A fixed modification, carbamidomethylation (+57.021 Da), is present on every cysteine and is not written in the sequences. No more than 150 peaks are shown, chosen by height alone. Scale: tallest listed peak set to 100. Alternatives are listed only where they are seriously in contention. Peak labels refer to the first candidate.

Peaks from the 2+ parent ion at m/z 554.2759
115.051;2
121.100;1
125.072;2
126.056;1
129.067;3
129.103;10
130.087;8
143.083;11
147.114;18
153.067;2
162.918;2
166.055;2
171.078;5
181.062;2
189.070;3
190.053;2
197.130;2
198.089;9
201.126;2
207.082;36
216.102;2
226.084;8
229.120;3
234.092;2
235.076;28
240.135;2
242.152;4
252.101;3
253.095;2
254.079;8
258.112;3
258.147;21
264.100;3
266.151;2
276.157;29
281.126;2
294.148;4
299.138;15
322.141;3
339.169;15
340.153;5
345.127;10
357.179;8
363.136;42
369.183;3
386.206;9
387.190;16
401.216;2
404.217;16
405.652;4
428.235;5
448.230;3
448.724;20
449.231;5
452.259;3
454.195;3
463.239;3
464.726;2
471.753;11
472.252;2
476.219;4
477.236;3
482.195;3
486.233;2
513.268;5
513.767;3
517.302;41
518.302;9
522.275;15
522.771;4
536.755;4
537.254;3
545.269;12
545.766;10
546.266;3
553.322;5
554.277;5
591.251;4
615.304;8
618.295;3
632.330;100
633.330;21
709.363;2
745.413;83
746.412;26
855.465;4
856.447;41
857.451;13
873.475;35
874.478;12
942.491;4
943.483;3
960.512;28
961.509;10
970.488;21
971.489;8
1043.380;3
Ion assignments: 147.114: y1, 276.157: y2, 404.217: y3, 517.302: y4, 632.330: y5, 745.413: y6, 873.475: y7, 960.512: y8, 235.076: b2, 363.136: b3, 476.219: b4, 591.251: b5, 129.103: y1-H2O, 130.087: y1-NH3, 258.147: y2-H2O, 386.206: y3-H2O, 387.190: y3-NH3, 615.304: y5-NH3, 855.465: y7-H2O, 856.447: y7-NH3, 428.235: y7-H2O^2+, 942.491: y8-H2O, 943.483: y8-NH3, 471.753: y8-H2O^2+, 171.078: b2-CH4SO, 299.138: b3-CH4SO, 345.127: b3-H2O, 207.082: a2, 522.275: p-CH4SO^2+, 545.269: p-H2O^2+, 554.277: p^2+, 198.089: internal SQ-H2O, 201.126: internal ID-CO, 216.102: internal SQ, 229.120: internal ID, 242.152: internal QI, 258.112: internal QE, 357.179: internal QID, 472.252: y8-H2O^2+ isotope, 518.302: y4 isotope, 545.766: p-H2O^2+ isotope, 546.266: p-H2O^2+ 2nd isotope, 633.330: y5 isotope, 746.412: y6 isotope, 857.451: y7-NH3 isotope, 874.478: y7 isotope, 961.509: y8 isotope
Peptide candidates:
#1 M[+15.9949]SQIDLQEK [0.99]
Error: +8.5 ppm
Intensity explained: 79%
Backbone bonds with an ion: 8 of 8
Source protein: Coiled-coil domain-containing protein 102B (CCDC102B, Q68D86)
Position in protein: 411-419
Neutral mass: 1106.537 Da

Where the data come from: Origin (species): Homo sapiens. The digestion used trypsin. Fragmentation was carried out by HCD.